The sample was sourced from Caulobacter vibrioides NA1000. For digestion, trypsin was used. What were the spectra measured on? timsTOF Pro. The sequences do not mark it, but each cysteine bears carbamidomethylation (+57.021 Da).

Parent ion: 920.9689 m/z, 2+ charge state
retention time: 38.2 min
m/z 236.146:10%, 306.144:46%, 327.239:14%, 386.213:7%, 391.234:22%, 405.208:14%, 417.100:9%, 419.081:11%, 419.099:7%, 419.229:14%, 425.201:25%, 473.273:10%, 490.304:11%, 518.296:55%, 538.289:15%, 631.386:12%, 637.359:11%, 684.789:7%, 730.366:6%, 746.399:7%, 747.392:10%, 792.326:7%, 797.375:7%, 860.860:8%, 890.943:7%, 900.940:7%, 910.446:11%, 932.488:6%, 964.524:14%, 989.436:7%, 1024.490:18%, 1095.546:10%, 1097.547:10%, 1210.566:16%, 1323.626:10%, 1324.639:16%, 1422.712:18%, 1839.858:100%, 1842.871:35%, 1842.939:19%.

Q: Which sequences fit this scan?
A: YAAIVIDANSGEVLYDK [high]

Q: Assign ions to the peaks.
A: b3 at 306.144; a4 at 391.234; b4 at 419.229; y3 at 425.201; a5 at 490.304; b5 at 518.296; y4 at 538.289; b6 at 631.386; y5 at 637.359; b7 at 746.399; y8 at 910.446; y9 at 1024.490; y10 at 1095.546; y11 at 1210.566; y12 at 1323.626; y12 iso1 at 1324.639; y13 at 1422.712

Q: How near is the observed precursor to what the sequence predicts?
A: A theoretical m/z of 920.9700 puts the error at -1.2 ppm.

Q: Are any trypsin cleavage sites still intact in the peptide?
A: None present.